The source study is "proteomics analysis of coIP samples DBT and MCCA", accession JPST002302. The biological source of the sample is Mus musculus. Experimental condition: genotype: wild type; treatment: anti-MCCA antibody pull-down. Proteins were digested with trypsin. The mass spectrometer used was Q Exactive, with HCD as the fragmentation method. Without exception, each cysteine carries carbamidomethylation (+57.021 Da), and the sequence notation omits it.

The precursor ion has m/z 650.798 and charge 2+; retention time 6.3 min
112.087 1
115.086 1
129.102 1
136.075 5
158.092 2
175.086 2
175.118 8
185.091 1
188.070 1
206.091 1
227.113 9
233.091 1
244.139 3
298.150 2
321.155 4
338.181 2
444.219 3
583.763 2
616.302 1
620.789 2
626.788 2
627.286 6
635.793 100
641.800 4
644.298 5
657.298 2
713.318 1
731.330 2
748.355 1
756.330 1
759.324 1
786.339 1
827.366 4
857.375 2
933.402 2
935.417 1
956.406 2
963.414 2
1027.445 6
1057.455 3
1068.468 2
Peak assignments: 657.298 is y5; 786.339 is y6; 857.375 is y7; 1057.455 is y9; 244.139 is b2; 444.219 is b4; 644.298 is b6; 731.330 is b7; 227.113 is b2-17; 298.150 is b3-17; 713.318 is b7-18; 616.302 is a6; 641.800 is p-18^2; 112.087 is imm(R-17); 136.075 is imm(Y)
Proposed sequence: SRAEAESM(+15.99)YQI
Confidence: firm
Modified residues: oxidation on M8
Molecular formula: C53H85N15O21S
Theoretical neutral mass: 1299.5765 Da
Explained intensity: 21%
Bond coverage: 5 of 10
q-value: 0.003
Cleavage: one end was not made by the enzyme
Order taken from the database: S1-R2, A3-E4, M8-I11